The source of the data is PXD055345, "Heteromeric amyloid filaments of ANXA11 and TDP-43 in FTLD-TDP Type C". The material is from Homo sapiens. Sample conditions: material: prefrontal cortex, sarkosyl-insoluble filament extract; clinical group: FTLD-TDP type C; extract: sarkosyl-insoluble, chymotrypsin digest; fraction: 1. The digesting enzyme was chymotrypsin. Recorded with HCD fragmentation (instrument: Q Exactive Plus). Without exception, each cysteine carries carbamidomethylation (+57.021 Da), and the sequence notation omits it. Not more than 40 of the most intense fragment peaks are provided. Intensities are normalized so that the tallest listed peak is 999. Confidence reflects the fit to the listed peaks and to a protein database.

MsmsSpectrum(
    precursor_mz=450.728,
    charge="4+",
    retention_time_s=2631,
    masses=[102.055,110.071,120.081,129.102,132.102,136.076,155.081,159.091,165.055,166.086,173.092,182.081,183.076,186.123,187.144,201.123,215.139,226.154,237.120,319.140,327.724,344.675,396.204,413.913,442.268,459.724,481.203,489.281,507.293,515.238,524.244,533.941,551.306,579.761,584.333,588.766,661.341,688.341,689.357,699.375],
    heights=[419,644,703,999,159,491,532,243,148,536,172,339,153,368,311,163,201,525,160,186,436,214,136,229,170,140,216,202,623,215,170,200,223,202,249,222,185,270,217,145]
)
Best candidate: EAPKVVEEQESRVHY
Conf.: very high, 99%
Next best: n/a
PTMs: none; Chemical formula: C78H122N22O27; Calculated mass: 1798.8850 Da; Matched intensity: 36%; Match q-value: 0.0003; Neutral mass: 1798.883 Da
Marked peaks: {"a1": 102.055, "Imm-H": 110.071, "Imm-Y": 136.076, "a2": 173.092, "y1": 182.081, "b2-H2O": 183.076, "y2": 319.140, "y7++": 459.724, "b5-H2O": 507.293, "y8-H2O++": 515.238, "y8++": 524.244, "y13+++": 533.941, "y9-H2O++": 579.761, "y9++": 588.766, "y5": 661.341}